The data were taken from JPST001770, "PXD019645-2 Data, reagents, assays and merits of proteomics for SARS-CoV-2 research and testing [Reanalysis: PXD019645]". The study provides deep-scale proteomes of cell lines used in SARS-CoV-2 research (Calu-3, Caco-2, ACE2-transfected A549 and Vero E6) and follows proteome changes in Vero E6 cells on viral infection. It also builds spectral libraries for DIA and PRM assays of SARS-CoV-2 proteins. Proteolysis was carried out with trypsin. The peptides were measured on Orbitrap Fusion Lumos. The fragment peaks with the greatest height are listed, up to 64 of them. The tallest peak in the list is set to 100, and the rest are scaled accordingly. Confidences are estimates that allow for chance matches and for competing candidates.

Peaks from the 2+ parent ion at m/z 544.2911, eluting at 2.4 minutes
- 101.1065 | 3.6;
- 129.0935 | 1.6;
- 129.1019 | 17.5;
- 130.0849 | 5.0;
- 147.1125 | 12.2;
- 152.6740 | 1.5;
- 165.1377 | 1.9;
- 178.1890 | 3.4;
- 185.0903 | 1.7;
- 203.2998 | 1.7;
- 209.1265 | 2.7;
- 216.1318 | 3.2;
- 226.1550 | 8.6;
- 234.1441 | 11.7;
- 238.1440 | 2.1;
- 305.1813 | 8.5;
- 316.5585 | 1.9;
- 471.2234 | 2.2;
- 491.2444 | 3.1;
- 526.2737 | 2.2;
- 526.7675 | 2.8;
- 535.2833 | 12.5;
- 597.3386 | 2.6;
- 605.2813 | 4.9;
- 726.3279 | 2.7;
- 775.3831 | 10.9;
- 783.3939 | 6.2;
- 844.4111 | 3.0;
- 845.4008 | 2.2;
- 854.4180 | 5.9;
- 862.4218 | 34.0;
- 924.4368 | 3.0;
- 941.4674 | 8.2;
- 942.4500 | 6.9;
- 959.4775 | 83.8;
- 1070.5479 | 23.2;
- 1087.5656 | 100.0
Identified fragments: 147.1125 y(1) +K, 234.1441 y(2) +S, 305.1813 y(3) +A, 491.2444 y(5) +GE, 605.2813 y(6) +N, 775.3831 y(8) +GL, 862.4218 y(9) +S, 959.4775 y(10) +P, 226.1550 b(2) +KP, 597.3386 b(6), 783.3939 b(8) +GE, 941.4674 b(10) +AS, 129.1019 y(1)-H2O, 130.0849 y(1)-NH3, 216.1318 y(2)-H2O, 844.4111 y(9)-H2O, 845.4008 y(9)-NH3, 942.4500 y(10)-NH3, 209.1265 b(2)-NH3, 924.4368 b(10)-NH3, 101.1065 a(1), 535.2833 prec-H2O++, 1087.5656 prec, 185.0903 internal PS
What it could be:
* KPSGLNGEASK [very strong]
PTMs: none | Molecular formula: C45H78N14O17 | Calculated monoisotopic mass: 1086.5669 Da | Mass error: +0.7 ppm | Bonds covered: 8 of 10 | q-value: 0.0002 | Order taken from the database: G4-L5, G7-E8